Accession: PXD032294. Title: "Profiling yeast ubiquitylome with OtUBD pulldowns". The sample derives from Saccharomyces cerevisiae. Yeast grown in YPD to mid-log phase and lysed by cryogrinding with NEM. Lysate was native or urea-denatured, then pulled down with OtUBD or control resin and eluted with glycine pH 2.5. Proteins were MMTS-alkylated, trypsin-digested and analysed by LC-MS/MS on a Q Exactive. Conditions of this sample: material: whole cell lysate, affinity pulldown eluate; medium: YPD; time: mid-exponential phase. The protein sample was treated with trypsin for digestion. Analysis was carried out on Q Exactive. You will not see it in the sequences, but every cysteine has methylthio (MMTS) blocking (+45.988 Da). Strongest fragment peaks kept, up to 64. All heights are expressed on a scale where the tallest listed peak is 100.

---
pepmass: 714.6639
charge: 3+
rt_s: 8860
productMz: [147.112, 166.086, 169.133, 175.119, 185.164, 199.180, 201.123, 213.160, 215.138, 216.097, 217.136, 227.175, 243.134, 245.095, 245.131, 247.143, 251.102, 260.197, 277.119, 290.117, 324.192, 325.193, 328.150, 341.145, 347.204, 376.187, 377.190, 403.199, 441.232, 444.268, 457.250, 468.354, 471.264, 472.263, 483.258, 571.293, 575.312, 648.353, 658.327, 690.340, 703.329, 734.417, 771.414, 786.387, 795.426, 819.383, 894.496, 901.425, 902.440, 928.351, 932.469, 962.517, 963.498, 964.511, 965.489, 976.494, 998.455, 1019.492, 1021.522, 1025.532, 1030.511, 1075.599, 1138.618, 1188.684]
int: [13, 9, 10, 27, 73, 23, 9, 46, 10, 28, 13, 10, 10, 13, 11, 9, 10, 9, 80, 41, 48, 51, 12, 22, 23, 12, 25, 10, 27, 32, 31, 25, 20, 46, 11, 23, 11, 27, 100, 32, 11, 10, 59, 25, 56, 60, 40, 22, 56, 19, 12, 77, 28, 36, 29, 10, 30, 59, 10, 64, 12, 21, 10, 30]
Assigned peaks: 175.119 (y1), 457.250 (y4), 571.293 (y5), 658.327 (y6), 771.414 (y7), 902.440 (y8), 1030.511 (y9), 251.102 (b2), 928.351 (b8), 648.353 (y12-H2O++)
First choice: YSDAM[Oxidation]MNVLAQMISNPNAR - 50%; else YSDAMM[Oxidation]NVLAQMISNPNAR - 45%
Protein: Importin subunit beta-1 (KAP95, Q06142)
Location: 677-695